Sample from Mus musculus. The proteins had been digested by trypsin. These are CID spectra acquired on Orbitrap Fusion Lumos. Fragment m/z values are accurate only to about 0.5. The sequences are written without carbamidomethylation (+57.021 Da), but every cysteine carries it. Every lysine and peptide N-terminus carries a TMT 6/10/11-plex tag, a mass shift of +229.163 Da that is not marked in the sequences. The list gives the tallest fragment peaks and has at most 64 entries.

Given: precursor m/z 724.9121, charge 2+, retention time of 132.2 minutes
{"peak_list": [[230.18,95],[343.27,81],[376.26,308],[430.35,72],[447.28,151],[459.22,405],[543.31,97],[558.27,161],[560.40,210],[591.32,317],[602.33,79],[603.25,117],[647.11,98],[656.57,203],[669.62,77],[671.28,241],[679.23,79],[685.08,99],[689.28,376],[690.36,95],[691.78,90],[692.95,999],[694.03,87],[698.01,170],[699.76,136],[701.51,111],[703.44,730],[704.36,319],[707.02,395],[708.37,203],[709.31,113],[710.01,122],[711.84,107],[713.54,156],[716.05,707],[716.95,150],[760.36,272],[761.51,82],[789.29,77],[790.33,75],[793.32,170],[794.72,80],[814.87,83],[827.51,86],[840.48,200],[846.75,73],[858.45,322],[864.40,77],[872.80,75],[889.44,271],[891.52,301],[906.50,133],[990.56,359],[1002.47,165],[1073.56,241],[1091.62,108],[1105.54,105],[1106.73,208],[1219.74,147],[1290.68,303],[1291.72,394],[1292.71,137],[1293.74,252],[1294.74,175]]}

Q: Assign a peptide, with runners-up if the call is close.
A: NDVMAELAK
How sure: firm, 99%
Alternative assignments: nothing close

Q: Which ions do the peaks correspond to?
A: y1 376.26, y2-NH3 430.35, y2 447.28, b2 459.22, y3-NH3 543.31, b3 558.27, y3 560.40, b4-H2O 671.28, y4 or b4 689.28, prec-H2O++ 716.05, b5 760.36, b5 isotope 761.51, b6 889.44, y6 891.52, y7 990.56, b7 1002.47, b8 1073.56, y8 1105.54

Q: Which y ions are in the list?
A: y1, y2, y3, y6, y7 and y8.

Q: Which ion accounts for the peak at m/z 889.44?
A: The peak at m/z 889.44 is assigned to b6, which represents the first 6 residues (NDVMAE), charge 1+.